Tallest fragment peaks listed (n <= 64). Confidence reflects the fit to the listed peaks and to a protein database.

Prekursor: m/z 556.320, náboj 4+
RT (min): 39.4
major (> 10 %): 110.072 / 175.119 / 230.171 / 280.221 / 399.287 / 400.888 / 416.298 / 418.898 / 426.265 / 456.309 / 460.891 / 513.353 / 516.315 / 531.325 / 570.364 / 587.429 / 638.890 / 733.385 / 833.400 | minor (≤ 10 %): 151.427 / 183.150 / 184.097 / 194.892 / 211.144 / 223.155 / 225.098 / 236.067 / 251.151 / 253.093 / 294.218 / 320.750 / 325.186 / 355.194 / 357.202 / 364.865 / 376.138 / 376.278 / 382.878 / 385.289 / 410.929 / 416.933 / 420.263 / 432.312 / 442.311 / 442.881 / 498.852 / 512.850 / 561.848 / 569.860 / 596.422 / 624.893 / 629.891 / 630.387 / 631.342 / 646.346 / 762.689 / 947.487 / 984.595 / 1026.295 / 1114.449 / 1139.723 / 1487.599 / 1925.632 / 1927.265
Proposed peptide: (+229.16)-K(+229.16)PLNIDHLSDDK(+100.02)LR (medium, 80%); alternatively another sequence or form (very low, 20%)
Measured neutral mass: 2221.251 Da
Peak assignments: 110.07 immonium H, 175.12 y1, 183.15 internal PL-CO, 211.14 internal PL, 223.16 internal HL-CO, 225.10 internal DH-CO, 230.17 tag ion, 251.15 internal HL, 253.09 internal DH, 294.22 b1(2+), 325.19 internal PLN, 399.29 b3(2+), 426.27 b7(3+), 456.31 b4(2+), 512.85 b5(2+), 513.35 b5(2+) iso1, 516.32 y3, 561.85 b6-NH3(2+), 570.36 b6(2+), 587.43 b1, 629.89 b7-H2O(2+), 630.39 b7-NH3(2+), 631.34 y4, 638.89 b7(2+), 833.40 y6, 1139.72 b6

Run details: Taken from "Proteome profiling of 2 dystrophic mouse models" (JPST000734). Taxonomy: Mus musculus. Sample details: strain: C57BL/6 background; material: tibialis anterior muscle; health: mixed: healthy and Duchenne muscular dystrophy models; time: 80 weeks of age; multiplexed genotypes: wild type, mdx, mdx52 (3 mice each); fraction: IEF fraction 65. The proteins underwent trypsin digestion. Instrument and fragmentation method: Q Exactive, HCD.